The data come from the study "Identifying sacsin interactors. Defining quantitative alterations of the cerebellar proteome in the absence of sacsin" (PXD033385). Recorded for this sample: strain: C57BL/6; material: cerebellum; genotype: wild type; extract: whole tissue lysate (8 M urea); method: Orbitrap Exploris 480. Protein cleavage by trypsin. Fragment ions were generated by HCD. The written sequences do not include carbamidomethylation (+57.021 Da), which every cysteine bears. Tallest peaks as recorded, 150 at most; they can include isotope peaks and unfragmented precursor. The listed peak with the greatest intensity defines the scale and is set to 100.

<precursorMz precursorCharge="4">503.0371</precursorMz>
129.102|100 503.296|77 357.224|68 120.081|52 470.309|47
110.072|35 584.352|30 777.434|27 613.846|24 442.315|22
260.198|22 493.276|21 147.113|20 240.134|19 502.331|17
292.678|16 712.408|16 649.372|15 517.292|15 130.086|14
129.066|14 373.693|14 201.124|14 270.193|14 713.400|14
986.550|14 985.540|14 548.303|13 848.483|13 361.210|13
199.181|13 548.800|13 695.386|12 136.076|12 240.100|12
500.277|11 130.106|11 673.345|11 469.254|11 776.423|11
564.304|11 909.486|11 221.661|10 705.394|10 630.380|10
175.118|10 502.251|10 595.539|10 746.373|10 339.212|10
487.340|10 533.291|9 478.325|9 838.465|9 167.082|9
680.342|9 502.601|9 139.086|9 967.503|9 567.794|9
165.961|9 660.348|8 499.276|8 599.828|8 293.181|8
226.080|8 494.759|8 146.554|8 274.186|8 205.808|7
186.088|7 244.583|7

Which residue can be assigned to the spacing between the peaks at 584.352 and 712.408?
That is a gap of 128.056, so it matches glutamine (Q) (residue mass 128.059).

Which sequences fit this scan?
  RISINQALQHAFIQEKI (0.99)

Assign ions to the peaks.
110.072: imm(H), 120.081: imm(F), 201.124: internal IS, 260.198: y2+, 270.193: b2+, 292.678: b5++, 293.181: b5++ 13C, 339.212: b3-H2O+, 357.224: b3+, 442.315: a4+, 469.254: internal HAFI, 470.309: b4+, 493.276: y8++, 500.277: y4-NH3+, 517.292: y4+, 548.303: y9-H2O++, 548.800: y9-H2O++ 13C, 584.352: b5+, 613.846: y10++, 630.380: y5+, 649.372: y11++, 695.386: b6-NH3+, 712.408: b6+, 713.400: y12++, 777.434: y6+, 848.483: y7+, 985.540: y8+, 986.550: y8+ 13C

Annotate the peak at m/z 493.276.
The signal at m/z 493.276 corresponds to y8++, namely the last 8 residues (HAFIQEKI), charge 2+.

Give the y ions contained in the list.
y2, y4, y5, y6, y7, y8, y10, y11 and y12.

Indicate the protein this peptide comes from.
Serine/threonine-protein kinase PRP4 homolog (PRP4K, Q13523, Homo sapiens), residues 991 to 1007; it is shared, with other genes numbering 3.